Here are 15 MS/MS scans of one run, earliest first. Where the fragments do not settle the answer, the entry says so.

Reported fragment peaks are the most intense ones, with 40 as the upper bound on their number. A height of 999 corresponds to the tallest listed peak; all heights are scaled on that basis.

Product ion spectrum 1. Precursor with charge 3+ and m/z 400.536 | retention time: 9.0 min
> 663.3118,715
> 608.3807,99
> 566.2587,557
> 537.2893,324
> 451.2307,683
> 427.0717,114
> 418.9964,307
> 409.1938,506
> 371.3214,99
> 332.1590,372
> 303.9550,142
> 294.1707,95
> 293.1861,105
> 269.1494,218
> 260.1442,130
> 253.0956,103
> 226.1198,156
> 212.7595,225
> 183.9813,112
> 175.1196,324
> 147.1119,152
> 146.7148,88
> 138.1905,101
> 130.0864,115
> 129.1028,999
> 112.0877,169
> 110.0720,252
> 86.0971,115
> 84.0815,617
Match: RHDKPDFER, probability 99%
Modifications: none; Bonds covered: 6 of 8; Protein: Titin (Ttn, A2ASS6); Location: 17124-17132; Taxon: Mus musculus; Neutral mass: 1198.586 Da; Order taken from the database: R1-H2, F7-E8
Peaks accounted for:
175.1196 y1
451.2307 y3
226.1198 y3(2+)
566.2587 y4
663.3118 y5
332.1590 y5(2+)
294.1707 b2
409.1938 b3
537.2893 b4
269.1494 b4(2+)
260.1442 b4-H2O(2+)
253.0956 internal HD
84.0815 immonium K-NH3
110.0720 immonium H
112.0877 immonium R-NH3

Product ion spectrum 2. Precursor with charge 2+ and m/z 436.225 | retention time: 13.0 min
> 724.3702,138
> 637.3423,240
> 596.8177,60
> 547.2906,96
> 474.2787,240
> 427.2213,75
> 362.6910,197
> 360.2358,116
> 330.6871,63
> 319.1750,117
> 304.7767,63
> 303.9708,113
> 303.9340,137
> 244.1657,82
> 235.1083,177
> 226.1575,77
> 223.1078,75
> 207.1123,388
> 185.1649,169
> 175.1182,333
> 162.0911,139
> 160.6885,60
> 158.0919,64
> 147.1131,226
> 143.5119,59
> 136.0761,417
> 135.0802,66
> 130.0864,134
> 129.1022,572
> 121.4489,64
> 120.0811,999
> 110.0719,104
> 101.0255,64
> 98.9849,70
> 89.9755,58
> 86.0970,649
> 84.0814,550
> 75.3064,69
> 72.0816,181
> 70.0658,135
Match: FSYNGKR, probability 99%
Modifications: none; Bonds covered: 5 of 6; Neutral mass: 870.435 Da; Order taken from the database: G5-K6
Peaks accounted for:
175.1182 y1
360.2358 y3
474.2787 y4
637.3423 y5
319.1750 y5(2+)
724.3702 y6
362.6910 y6(2+)
235.1083 b2
158.0919 y1-NH3
207.1123 a2
427.2213 parent-H2O(2+)
84.0814 immonium K-NH3
120.0811 immonium F
136.0761 immonium Y

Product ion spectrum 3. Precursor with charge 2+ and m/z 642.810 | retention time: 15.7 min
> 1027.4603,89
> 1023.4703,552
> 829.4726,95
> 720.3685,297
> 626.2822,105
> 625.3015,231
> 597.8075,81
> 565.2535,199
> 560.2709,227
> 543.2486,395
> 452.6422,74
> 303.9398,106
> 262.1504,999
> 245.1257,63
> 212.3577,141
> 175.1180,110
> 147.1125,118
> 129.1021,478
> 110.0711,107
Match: TRAYIDSTDSR, probability 90%
Modifications: none; Bonds covered: 4 of 10; Protein: Titin (Ttn, A2ASS6); Location: 28018-28028; Taxon: Mus musculus; Neutral mass: 1283.605 Da; Order taken from the database: T1-R2, A3-D6, S7-D9
Peaks accounted for:
175.1180 y1
262.1504 y2
565.2535 y5
1027.4603 y9
720.3685 b6
1023.4703 b9
245.1257 y2-NH3

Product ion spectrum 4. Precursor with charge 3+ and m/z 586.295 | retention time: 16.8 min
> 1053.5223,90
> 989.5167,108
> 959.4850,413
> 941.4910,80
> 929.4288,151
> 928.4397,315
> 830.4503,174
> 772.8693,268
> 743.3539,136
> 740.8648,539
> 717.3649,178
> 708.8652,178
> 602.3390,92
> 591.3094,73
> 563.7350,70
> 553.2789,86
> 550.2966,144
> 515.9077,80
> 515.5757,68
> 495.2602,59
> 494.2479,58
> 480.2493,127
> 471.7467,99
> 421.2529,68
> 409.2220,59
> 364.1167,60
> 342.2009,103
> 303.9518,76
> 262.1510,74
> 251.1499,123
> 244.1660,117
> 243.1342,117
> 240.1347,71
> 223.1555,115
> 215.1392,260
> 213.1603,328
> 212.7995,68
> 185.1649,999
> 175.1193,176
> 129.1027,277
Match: VISM[+15.9949]EKGGNM[+15.9949]KEVFR, probability 90%
Modifications: oxidation on M4 and oxidation on M10; Bonds covered: 6 of 14; Protein: Creatine kinase M-type (Ckm, P07310); Location: 237-251; Taxon: Mus musculus; Neutral mass: 1755.863 Da; Order taken from the database: V1-I2, S3-E5, G7-K11, V13-F14
Peaks accounted for:
175.1193 y1
421.2529 y3
550.2966 y4
1053.5223 y9
591.3094 y10(2+)
772.8693 y13(2+)
515.5757 y13(3+)
213.1603 b2
989.5167 y9-CH4SO
740.8648 y13-CH4SO(2+)
185.1649 a2
364.1167 internal SM[+15.9949]E
515.9077 y13(3+) 13C

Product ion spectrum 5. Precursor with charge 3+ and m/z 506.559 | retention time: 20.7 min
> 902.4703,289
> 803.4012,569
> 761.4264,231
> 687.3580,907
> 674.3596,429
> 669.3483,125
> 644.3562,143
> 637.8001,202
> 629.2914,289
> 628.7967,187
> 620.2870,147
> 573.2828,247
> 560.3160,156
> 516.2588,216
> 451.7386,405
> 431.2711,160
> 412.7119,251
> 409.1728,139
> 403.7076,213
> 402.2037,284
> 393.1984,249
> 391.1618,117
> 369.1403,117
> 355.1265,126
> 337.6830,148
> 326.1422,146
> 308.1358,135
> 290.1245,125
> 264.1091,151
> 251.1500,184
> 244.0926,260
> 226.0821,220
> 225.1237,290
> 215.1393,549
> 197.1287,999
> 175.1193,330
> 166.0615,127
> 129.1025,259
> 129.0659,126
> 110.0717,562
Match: EEQAEPDGTEVADK, probability 60%
Neutral mass: 1516.655 Da
Peaks accounted for:
129.1025 y1-H2O
369.1403 b3-H2O
Probable second peptide in the scan: ELENEVENEQKR (3+), giving y1 175.1193, y3 431.2711, y4 560.3160, y5 674.3596, y6 803.4012, y7 902.4703

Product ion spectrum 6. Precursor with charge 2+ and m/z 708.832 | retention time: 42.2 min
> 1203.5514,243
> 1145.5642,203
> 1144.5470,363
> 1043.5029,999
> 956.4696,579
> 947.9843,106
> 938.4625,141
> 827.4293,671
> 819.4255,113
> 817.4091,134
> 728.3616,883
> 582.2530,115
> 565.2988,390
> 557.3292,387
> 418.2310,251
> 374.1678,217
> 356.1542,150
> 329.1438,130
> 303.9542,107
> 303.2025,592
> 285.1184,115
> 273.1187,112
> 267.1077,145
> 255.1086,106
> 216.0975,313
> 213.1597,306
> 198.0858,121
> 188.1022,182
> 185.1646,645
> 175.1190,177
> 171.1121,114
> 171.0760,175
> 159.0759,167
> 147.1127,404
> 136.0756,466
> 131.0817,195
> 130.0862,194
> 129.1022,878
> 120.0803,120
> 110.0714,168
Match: ASNTSEVYFDGVK, probability 99%
Modifications: none; Bonds covered: 10 of 12; Protein: Very long-chain specific acyl-CoA dehydrogenase, mitochondrial (Acadvl, P50544); Location: 305-317; Taxon: Mus musculus; Neutral mass: 1415.649 Da; Order taken from the database: A1-S2, G11-V12
Peaks accounted for:
147.1127 y1
303.2025 y3
418.2310 y4
565.2988 y5
728.3616 y6
827.4293 y7
956.4696 y8
1043.5029 y9
1144.5470 y10
159.0759 b2
273.1187 b3
374.1678 b4
129.1022 y1-H2O
130.0862 y1-NH3
938.4625 y8-H2O
255.1086 b3-H2O
356.1542 b4-H2O
131.0817 a2
188.1022 internal NT-CO
198.0858 internal NT-H2O
216.0975 internal NT
120.0803 immonium F
136.0756 immonium Y

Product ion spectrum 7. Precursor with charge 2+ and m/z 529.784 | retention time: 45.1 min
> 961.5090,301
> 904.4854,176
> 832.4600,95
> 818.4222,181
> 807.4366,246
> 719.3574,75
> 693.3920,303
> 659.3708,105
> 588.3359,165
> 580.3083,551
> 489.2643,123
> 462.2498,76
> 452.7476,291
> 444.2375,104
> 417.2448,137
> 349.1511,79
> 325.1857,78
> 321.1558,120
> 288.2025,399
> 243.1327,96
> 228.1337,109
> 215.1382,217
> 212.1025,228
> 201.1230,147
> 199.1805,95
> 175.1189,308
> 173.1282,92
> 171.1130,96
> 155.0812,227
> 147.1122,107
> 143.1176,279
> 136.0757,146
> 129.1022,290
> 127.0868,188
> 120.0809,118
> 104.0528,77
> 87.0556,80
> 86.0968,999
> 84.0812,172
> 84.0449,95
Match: PGPNIYELR, probability 90%
Modifications: none; Bonds covered: 8 of 8; Neutral mass: 1057.553 Da; Order taken from the database: none
Peaks accounted for:
175.1189 y1
288.2025 y2
417.2448 y3
580.3083 y4
693.3920 y5
807.4366 y6
904.4854 y7
452.7476 y7(2+)
961.5090 y8
155.0812 b2
444.2375 y7-NH3(2+)
349.1511 b4-NH3
127.0868 a2
212.1025 internal PN
215.1382 internal EL-CO
228.1337 internal NI
243.1327 internal EL
325.1857 internal PNI
84.0449 immonium E-H2O
86.0968 immonium L/I
87.0556 immonium N
136.0757 immonium Y

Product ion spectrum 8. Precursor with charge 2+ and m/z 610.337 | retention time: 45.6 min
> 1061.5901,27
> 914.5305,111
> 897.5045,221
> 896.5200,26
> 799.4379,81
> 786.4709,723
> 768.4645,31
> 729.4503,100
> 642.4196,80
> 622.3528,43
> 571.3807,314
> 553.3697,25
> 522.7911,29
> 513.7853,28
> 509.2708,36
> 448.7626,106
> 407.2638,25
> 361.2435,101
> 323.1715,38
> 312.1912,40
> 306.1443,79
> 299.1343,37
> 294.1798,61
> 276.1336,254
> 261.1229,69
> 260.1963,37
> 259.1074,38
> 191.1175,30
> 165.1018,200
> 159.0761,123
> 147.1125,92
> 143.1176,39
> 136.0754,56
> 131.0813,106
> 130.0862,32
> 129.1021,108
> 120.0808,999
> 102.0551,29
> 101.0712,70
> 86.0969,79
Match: SAFQGSAPLTIK, probability 99%
Modifications: none; Bonds covered: 9 of 11; Protein: Titin (Ttn, A2ASS6); Location: 5115-5126; Taxon: Mus musculus; Neutral mass: 1218.659 Da; Order taken from the database: S1-A2, P8-L9
Peaks accounted for:
147.1125 y1
260.1963 y2
361.2435 y3
571.3807 y5
642.4196 y6
729.4503 y7
786.4709 y8
914.5305 y9
1061.5901 y10
159.0761 b2
306.1443 b3
129.1021 y1-H2O
130.0862 y1-NH3
553.3697 y5-H2O
768.4645 y8-H2O
896.5200 y9-H2O
897.5045 y9-NH3
448.7626 y9-H2O(2+)
522.7911 y10-NH3(2+)
131.0813 a2
276.1336 internal FQ
294.1798 internal PLT-H2O
312.1912 internal PLT
86.0969 immonium L/I
101.0712 immonium Q
120.0808 immonium F

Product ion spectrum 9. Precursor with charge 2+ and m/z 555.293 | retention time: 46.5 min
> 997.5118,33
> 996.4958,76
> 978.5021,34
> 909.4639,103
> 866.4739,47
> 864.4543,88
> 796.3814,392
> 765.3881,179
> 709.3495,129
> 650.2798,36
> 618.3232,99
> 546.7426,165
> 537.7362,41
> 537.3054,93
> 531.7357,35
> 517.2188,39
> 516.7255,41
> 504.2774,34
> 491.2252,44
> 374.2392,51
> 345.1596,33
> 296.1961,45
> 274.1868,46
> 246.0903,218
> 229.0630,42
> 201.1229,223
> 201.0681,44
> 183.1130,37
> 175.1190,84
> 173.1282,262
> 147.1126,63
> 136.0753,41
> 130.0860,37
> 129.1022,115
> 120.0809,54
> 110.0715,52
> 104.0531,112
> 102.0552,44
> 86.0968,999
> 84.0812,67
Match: LSISGDYNLK, probability 99%
Modifications: none; Bonds covered: 7 of 9; Protein: Alpha-1-antitrypsin 1-2 (Serpina1b, P22599); Location: 309-318; Taxon: Mus musculus; Neutral mass: 1108.571 Da; Order taken from the database: G5-D6, N8-L9
Peaks accounted for:
147.1126 y1
374.2392 y3
537.3054 y4
709.3495 y6
796.3814 y7
909.4639 y8
996.4958 y9
201.1229 b2
129.1022 y1-H2O
130.0860 y1-NH3
183.1130 b2-H2O
296.1961 b3-H2O
173.1282 a2
84.0812 immonium K-NH3
86.0968 immonium L/I
136.0753 immonium Y
Probable second peptide in the scan: MNVFNTEVR (2+), giving y1 175.1190, b2 246.0903, y2 274.1868, b3 345.1596, y4 504.2774, y5 618.3232, y6 765.3881, y7 864.4543, y8 978.5021

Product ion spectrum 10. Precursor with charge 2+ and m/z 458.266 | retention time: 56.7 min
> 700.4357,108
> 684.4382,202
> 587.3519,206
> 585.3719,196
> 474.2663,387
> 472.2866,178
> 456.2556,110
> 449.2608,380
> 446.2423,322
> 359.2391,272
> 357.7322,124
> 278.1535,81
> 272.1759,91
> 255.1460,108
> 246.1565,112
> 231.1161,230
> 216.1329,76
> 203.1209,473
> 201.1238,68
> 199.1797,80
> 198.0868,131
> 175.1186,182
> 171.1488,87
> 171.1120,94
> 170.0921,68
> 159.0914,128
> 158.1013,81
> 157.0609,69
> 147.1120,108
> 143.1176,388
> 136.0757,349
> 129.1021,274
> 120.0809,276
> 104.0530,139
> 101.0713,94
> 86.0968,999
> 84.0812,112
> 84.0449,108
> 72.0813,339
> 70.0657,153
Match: QSLLDLAR, probability 99%
Modifications: none; Bonds covered: 6 of 7; Protein: Branched-chain-amino-acid aminotransferase, mitochondrial (Bcat2, O35855); Location: 300-307; Taxon: Mus musculus; Neutral mass: 914.517 Da; Order taken from the database: Q1-S2
Peaks accounted for:
175.1186 y1
246.1565 y2
359.2391 y3
474.2663 y4
587.3519 y5
700.4357 y6
456.2556 y4-H2O
198.0868 b2-H2O
101.0713 a1
449.2608 parent-H2O(2+)
84.0449 immonium Q-NH3
86.0968 immonium L/I

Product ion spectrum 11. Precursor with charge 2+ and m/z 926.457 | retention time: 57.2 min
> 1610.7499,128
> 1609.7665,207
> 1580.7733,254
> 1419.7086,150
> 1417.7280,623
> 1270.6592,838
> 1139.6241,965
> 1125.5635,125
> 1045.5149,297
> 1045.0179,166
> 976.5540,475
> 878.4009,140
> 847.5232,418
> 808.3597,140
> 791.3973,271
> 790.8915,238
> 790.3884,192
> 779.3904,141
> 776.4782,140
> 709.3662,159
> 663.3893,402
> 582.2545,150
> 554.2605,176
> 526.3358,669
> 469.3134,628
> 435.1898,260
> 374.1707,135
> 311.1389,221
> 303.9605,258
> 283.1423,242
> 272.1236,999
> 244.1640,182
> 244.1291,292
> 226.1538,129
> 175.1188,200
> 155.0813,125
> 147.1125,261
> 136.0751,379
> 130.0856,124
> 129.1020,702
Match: DGVYFMYEALHGPPKK, probability 99%
Modifications: none; Bonds covered: 11 of 15; Protein: Adenylosuccinate synthetase isozyme 1 (Adss1, P28650); Location: 234-249; Taxon: Mus musculus; Neutral mass: 1850.899 Da; Order taken from the database: D1-V3, P13-K15
Peaks accounted for:
147.1125 y1
469.3134 y4
526.3358 y5
663.3893 y6
776.4782 y7
847.5232 y8
976.5540 y9
1139.6241 y10
1270.6592 y11
1417.7280 y12
709.3662 y12(2+)
1580.7733 y13
790.8915 y13(2+)
272.1236 b3
435.1898 b4
582.2545 b5
129.1020 y1-H2O
130.0856 y1-NH3
244.1291 a3
554.2605 a5
155.0813 internal GP
226.1538 internal PK
283.1423 internal YF-CO
311.1389 internal YF
136.0751 immonium Y
791.3973 y13(2+) 13C

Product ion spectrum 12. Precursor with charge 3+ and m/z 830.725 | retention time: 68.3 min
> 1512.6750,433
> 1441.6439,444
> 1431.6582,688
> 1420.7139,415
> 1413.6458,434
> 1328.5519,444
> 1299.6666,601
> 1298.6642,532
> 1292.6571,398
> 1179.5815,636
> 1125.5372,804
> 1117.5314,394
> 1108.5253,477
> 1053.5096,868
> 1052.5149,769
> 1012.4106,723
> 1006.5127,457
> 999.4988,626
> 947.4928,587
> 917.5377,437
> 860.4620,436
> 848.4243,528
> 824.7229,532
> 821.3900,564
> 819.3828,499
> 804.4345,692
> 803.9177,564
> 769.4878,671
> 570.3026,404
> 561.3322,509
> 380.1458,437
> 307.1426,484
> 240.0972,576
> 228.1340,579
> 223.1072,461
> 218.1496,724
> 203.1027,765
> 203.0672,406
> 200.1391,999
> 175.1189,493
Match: EQQEDFKEAFLLFDRTGEC[+57.0215]K, probability 60%
Neutral mass: 2489.153 Da
Peaks accounted for:
307.1426 y2
1125.5372 y9
999.4988 b16(2+)
1108.5253 y9-NH3
848.4243 y14-H2O(2+)
240.0972 b2-H2O
824.7229 parent-H2O(3+)

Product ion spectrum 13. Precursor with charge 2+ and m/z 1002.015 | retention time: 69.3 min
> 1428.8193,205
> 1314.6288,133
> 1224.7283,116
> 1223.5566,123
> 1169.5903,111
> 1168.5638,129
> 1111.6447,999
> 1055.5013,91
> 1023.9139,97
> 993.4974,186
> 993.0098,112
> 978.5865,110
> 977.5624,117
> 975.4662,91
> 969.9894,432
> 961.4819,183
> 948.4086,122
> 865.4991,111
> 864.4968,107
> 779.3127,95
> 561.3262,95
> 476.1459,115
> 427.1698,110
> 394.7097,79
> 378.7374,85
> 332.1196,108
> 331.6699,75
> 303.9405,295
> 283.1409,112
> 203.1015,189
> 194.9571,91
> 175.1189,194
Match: EGC[+57.0215]EVGFIPSPVKLDSLR, probability 90%
Modifications: carbamidomethylation on C3; Bonds covered: 5 of 17; Protein: Voltage-dependent L-type calcium channel subunit beta-1 (Cacnb1, Q8R3Z5); Location: 152-169; Taxon: Mus musculus; Neutral mass: 2002.015 Da; Order taken from the database: E1-E4, G6-F7, P9-L17
Peaks accounted for:
175.1189 y1
1111.6447 y10
1224.7283 y11
1428.8193 y13
476.1459 b4
993.0098 parent-H2O(2+)
993.4974 parent-NH3(2+)

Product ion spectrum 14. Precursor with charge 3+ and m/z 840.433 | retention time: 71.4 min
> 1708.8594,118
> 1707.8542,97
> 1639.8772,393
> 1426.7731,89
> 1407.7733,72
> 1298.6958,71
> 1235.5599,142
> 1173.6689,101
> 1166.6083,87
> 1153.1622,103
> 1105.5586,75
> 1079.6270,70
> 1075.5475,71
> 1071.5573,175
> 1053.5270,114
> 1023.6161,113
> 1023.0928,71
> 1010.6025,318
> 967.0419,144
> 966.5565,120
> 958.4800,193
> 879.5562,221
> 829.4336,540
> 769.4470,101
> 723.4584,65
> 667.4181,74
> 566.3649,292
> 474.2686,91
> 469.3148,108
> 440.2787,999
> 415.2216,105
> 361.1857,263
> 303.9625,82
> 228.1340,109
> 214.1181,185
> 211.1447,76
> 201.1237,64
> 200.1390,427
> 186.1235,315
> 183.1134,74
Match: NIDGEALVGNESFYPVFTPPPKK, probability 90%
Modifications: none; Bonds covered: 8 of 22; Protein: AMP deaminase 1 (Ampd1, Q3V1D3); Location: 166-188; Taxon: Mus musculus; Neutral mass: 2518.277 Da; Order taken from the database: N1-I2, D3-V8, G9-E11, S12-F13, P15-F17, P20-K23
Peaks accounted for:
469.3148 y4
566.3649 y5
667.4181 y6
1010.6025 y9
1173.6689 y10
1407.7733 y12
1707.8542 y15
228.1340 b2
200.1390 a2
1708.8594 y15 13C
Probable second peptide in the scan: NVFIIGATNRPDIIDPAILRPGR (3+), giving b2 214.1181, b3 361.1857, b4 474.2686, y8 879.5562, b15 1639.8772

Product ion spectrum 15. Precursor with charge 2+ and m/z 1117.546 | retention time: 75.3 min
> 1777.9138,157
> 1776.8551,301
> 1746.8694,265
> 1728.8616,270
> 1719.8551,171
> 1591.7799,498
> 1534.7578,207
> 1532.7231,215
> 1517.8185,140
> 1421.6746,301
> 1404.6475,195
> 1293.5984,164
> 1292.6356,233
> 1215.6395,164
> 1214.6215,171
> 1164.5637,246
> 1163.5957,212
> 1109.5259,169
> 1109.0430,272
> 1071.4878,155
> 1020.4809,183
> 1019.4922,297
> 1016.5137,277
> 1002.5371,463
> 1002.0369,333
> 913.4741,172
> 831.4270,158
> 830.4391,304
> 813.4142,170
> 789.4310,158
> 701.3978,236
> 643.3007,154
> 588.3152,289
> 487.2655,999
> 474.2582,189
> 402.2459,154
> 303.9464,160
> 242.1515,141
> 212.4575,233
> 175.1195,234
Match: KEEAGGAGLEEFWGELEVQR, probability 90%
Modifications: none; Bonds covered: 11 of 19; Protein: Ryanodine receptor 1 (Ryr1, E9PZQ0); Location: 4527-4546; Taxon: Mus musculus; Neutral mass: 2233.077 Da; Order taken from the database: K1-A4, G6-A7, G14-E17, V18-Q19
Peaks accounted for:
175.1195 y1
402.2459 y3
830.4391 y7
1016.5137 y8
1163.5957 y9
1292.6356 y10
1421.6746 y11
1534.7578 y12
1591.7799 y13
1719.8551 y15
1776.8551 y16
643.3007 b7
813.4142 b9
1071.4878 b11
1404.6475 b13
1109.0430 parent-NH3(2+)
242.1515 internal AGL

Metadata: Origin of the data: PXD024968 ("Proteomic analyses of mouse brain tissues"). Taxonomy: Mus musculus. The study examines brain proteome changes in a creatine transporter (Slc6a8) knockout mouse model of creatine transporter deficiency and the effect of intranasal dodecyl creatine ester treatment. Label-free proteomics was done on cortex, hippocampus, cerebellum, brain stem and muscle from wild-type, vehicle-treated knockout and treated knockout mice (8 per group). This run set holds vehicle-treated knockout and wild-type mice. Proteolysis was carried out with trypsin. Acquisition details: instrument Q Exactive HF, fragmentation HCD.